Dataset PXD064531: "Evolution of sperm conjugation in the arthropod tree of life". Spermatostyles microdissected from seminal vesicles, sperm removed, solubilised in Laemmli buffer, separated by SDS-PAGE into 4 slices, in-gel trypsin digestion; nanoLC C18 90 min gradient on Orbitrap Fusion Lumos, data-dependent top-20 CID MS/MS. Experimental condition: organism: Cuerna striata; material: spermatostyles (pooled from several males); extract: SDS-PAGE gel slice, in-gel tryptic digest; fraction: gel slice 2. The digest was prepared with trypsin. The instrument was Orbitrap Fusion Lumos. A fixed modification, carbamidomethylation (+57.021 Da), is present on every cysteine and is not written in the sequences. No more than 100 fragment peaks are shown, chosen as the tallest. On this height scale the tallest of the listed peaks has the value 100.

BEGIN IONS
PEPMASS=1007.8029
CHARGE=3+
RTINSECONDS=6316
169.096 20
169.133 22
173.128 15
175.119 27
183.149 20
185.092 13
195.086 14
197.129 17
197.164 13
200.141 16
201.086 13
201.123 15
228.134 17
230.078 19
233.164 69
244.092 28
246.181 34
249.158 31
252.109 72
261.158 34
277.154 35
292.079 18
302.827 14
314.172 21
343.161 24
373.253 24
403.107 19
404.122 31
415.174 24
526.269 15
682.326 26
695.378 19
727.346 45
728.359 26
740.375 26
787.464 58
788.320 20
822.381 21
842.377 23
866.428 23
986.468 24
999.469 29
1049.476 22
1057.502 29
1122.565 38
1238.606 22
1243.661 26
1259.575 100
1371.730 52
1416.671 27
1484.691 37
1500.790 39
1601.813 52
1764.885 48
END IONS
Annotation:
y_2	246.181
y_5	682.326
y_10	1259.575
y_17^2	1057.502
b_2	261.158
a_2	233.164
Best match: IFDQCMLDNLNLERPPYGYFCEVK [60%]